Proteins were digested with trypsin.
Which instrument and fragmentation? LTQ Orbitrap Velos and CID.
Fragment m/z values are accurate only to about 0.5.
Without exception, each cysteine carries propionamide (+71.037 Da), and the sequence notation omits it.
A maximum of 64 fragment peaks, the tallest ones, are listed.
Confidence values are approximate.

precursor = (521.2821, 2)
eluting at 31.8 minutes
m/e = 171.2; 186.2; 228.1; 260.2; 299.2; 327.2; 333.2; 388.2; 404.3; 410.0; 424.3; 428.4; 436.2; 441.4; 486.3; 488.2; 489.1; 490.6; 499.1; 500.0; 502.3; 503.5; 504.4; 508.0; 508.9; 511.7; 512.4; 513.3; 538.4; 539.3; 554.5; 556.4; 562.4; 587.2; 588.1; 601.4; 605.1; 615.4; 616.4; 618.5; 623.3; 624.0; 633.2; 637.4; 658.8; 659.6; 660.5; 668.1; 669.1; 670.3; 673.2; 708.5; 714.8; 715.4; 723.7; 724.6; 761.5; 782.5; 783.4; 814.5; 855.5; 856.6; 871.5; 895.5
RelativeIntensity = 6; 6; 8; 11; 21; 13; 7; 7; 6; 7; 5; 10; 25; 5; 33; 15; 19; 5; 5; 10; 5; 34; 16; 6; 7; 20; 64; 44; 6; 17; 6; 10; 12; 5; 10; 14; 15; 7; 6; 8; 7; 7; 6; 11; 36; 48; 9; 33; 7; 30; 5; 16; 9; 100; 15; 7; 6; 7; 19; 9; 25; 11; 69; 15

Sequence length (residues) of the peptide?
Length: 10 residues.

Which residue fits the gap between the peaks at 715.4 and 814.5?
Subtraction gives 99.1, which matches the residue mass of valine (V) (99.1).

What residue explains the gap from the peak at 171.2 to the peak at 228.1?
Gap 56.9: glycine (G), residue mass 57.0.

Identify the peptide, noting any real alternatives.
GLGVNDPELK (99%)

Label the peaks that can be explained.
| m/z | ion |
|---|---|
| 171.2 | b2 |
| 228.1 | b3 |
| 260.2 | y2 |
| 299.2 | a4 |
| 327.2 | b4 |
| 424.3 | b5-NH3 |
| 436.2 | y8^2 |
| 441.4 | b5 |
| 486.3 | y4 |
| 512.4 | p-H2O^2 |
| 538.4 | b6-H2O |
| 539.3 | b6-NH3 |
| 556.4 | b6 |
| 601.4 | y5 |
| 715.4 | y6 |
| 782.5 | b8 |
| 814.5 | y7 |
| 871.5 | y8 |
| 895.5 | b9 |

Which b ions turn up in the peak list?
b2, b3, b4, b5, b6, b8 and b9.

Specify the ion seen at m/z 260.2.
The identity of the m/z 260.2 peak is y2: the last 2 residues (LK), charge 1+.

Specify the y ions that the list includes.
y2, y4, y5, y6, y7 and y8.

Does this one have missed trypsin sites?
It has none.